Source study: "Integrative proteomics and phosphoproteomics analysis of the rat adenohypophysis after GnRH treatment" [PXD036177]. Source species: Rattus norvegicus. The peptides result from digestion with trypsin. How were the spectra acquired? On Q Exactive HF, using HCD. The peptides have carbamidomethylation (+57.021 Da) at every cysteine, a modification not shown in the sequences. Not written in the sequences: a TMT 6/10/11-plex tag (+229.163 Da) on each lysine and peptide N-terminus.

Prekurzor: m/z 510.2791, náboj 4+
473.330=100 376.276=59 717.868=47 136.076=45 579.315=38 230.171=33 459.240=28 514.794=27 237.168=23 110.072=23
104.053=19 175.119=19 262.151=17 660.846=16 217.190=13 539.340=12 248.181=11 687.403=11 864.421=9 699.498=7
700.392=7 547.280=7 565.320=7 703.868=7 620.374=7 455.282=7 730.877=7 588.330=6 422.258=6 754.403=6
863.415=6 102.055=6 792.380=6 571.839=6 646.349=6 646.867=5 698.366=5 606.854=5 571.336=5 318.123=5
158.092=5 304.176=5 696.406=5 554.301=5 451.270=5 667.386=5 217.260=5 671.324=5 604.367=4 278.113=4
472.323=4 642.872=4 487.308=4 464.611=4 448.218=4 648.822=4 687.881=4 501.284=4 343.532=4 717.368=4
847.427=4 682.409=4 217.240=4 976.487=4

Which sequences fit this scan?
* NDPDKEYNMPK (confident, 99%)

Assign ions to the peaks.
473.330 = y2; 376.276 = y1; 717.868 = b8++; 136.076 = imm(Y); 579.315 = b6++; 230.171 = whole tag; 459.240 = b2; 514.794 = b5++; 237.168 = y2++; 104.053 = imm(M); 660.846 = b7++; 102.055 = imm(E); 671.324 = b4; 604.367 = y3; 278.113 = int(YN); 487.308 = int(KE)

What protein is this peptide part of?
Exocyst complex component 7 (Exoc7, O54922), residues 403 to 413.

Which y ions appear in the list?
y1, y2 and y3.

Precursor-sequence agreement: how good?
The calculated m/z comes out at 510.2775, for an error of +3.1 ppm.

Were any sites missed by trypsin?
n = 1; after K5.